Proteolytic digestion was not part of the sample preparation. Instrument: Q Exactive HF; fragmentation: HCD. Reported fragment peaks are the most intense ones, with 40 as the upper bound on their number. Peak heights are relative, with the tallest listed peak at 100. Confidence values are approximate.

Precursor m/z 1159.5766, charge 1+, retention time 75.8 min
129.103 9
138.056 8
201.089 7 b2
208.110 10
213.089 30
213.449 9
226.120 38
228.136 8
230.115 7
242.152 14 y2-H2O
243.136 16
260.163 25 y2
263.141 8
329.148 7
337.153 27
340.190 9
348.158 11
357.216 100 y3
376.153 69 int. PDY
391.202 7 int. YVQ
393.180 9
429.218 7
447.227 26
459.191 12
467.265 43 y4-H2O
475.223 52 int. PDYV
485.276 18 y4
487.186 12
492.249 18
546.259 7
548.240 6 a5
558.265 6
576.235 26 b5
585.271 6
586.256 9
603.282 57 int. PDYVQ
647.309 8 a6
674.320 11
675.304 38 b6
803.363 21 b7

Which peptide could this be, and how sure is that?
{"AEPDYVQPQL": "99%"}

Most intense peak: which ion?
That's y3 at m/z 357.216, in other words the last 3 residues (PQL), charge 1+.

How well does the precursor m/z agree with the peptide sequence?
Expected m/z 1159.5630; deviation +11.7 ppm.

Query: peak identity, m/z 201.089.
m/z 201.089 corresponds to b2, i.e. the first 2 residues (AE), charge 1+.